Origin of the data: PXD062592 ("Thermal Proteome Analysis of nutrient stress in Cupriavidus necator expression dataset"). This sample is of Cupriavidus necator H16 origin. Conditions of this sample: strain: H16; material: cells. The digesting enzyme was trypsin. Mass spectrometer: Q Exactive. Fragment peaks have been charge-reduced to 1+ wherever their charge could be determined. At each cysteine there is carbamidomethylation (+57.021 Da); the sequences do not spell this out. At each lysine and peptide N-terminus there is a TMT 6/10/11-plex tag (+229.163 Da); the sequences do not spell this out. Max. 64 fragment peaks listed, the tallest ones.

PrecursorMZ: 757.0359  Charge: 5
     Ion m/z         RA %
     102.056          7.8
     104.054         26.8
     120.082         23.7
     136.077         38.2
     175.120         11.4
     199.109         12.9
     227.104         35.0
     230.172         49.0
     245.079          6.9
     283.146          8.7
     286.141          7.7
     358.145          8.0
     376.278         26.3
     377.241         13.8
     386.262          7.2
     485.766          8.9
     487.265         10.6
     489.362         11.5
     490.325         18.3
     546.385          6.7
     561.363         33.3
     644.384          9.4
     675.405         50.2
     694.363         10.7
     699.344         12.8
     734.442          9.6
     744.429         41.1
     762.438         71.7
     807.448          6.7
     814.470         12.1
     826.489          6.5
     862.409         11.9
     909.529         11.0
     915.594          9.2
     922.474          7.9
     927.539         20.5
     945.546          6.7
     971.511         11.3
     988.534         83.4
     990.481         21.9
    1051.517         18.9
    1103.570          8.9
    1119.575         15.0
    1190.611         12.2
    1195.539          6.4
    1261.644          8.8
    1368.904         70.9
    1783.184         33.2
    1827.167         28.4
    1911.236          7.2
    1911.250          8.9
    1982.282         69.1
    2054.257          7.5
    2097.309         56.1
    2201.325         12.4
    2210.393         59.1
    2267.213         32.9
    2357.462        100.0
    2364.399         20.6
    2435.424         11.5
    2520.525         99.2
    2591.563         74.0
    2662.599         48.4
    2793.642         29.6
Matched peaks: y1 +K = 376.278; y2 +L = 489.362; y9 = 1368.904; y11 +GK = 1783.184; y12 +Q = 1911.236; y13 +A = 1982.282; y14 +D = 2097.309; y15 +L = 2210.393; y16 +F = 2357.462; y17 +Y = 2520.525; y18 +A = 2591.563; y19 +A = 2662.599; y20 +M = 2793.642; b1 +F = 377.241; b2 +L = 490.325; b3 +A = 561.363; b4 +N = 675.405; b5 +S = 762.438; b7 +PE = 988.534; b8 +M = 1119.575; b9 +A = 1190.611; b10 +A = 1261.644; b5-18 = 744.429; b7-17 = 971.511; a5 = 734.442; int. PE-28 = 199.109; int. PE = 227.104; int. PEM = 358.145; imm. E = 102.056; imm. M = 104.054; imm. F = 120.082; imm. Y = 136.077; cleaved tag = 230.172
Candidates:
  FLANSPEMAAYFLDAQGKPKPAGTVLK: high, 99%
Calculated mass: 3780.1460 Da; Precursor mass error: -0.8 ppm; Bond coverage: 18 of 26; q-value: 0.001; Organism: Cupriavidus necator; Residues the ladder does not order: P6-E7, G17-K18, P19-V25